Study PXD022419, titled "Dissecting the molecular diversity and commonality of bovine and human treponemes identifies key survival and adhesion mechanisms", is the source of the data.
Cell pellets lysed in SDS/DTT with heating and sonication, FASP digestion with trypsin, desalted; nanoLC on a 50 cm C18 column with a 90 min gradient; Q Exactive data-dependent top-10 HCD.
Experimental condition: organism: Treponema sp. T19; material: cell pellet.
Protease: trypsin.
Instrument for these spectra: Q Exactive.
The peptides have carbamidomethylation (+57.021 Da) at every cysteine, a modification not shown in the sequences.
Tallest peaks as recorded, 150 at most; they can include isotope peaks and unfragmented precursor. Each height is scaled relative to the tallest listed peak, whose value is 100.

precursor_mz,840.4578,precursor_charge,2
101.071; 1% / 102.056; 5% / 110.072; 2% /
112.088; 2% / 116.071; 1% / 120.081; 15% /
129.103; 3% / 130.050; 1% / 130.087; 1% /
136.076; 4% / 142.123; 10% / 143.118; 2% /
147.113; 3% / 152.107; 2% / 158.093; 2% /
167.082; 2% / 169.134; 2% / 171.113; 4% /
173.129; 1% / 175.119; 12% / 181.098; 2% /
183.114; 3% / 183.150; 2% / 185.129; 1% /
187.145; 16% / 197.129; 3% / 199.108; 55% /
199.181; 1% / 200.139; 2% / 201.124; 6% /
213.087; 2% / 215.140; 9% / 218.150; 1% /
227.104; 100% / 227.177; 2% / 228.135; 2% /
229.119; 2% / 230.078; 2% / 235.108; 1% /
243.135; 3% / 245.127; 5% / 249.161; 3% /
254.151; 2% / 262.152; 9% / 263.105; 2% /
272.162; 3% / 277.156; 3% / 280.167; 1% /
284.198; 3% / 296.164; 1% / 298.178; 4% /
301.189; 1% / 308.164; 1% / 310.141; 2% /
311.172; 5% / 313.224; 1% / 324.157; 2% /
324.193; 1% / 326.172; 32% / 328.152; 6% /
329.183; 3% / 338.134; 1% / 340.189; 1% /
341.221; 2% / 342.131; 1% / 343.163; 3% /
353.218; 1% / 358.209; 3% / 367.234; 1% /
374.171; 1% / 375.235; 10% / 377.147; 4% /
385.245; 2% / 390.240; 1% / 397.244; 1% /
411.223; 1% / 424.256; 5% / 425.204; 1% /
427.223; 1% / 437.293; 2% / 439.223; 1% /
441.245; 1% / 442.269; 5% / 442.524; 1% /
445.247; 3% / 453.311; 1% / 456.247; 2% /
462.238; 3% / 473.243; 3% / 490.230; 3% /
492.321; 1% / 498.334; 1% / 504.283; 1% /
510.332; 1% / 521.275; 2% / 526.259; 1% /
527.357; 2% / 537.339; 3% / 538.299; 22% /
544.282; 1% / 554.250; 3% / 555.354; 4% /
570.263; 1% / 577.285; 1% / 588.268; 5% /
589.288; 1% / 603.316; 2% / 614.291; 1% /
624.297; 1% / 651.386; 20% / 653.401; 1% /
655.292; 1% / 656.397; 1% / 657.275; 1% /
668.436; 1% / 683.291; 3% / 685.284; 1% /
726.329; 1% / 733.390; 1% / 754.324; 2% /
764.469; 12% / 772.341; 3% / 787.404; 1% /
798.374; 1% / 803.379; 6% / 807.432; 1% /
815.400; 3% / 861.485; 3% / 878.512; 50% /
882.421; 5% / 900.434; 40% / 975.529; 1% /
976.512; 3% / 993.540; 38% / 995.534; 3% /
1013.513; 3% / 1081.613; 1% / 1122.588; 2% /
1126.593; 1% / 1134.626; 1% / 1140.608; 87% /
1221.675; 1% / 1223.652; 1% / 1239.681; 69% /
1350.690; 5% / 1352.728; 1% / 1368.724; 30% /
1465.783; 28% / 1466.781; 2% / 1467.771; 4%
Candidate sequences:
1. ITPEVFDNLLYLSR (almost certain)
Modified residues: none
Precursor mass error: +4.8 ppm
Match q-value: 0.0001
From protein: Glutamyl-tRNA(Gln) amidotransferase subunit C (HMPREF9195_01857, A0AA87NTK6)
Measured neutral mass: 1678.901 Da
Explained peaks: 102.056 (Imm-E), 112.088 (Imm-R-17), 120.081 (Imm-F), 136.076 (Imm-Y), 158.093 (y1-17), 171.113 (internal TP-28), 173.129 (internal LS-28), 175.119 (y1), 181.098 (internal TP-18), 183.114 (internal LS-18), 187.145 (a2), 197.129 (b2-18), 199.108 (internal TP), 199.181 (internal LL-28), 200.139 (internal NL-28), 201.124 (internal LS), 215.140 (b2), 227.104 (internal PE), 227.177 (internal LL), 228.135 (internal NL), 229.119 (internal EV), 230.078 (internal DN), 235.108 (internal FD-28), 245.127 (y2-17), 249.161 (internal LY-28), 262.152 (y2), 263.105 (internal FD), 277.156 (internal LY), 284.198 (a3), 308.164 (internal PEV-18), 310.141 (internal TPE-18), 326.172 (internal PEV), 328.152 (internal TPE), 341.221 (internal NLL), 343.163 (internal DNL), 358.209 (y3-17), 375.235 (y3), 377.147 (internal FDN), 390.240 (internal LLY), 427.223 (internal TPEV), 456.247 (internal DNLL), 473.243 (internal PEVF), 490.230 (internal FDNL), 504.283 (internal NLLY), 521.275 (y4-17), 538.299 (y4), 588.268 (internal PEVFD), 651.386 (y5), 733.390 (y12^2+), 764.469 (y6), 861.485 (y7-17), 878.512 (y7), 975.529 (y8-18), 976.512 (y8-17), 993.540 (y8), 1122.588 (y9-18), 1140.608 (y9), 1221.675 (y10-18), 1239.681 (y10), 1368.724 (y11), 1465.783 (y12), 1466.781 (y12 iso1)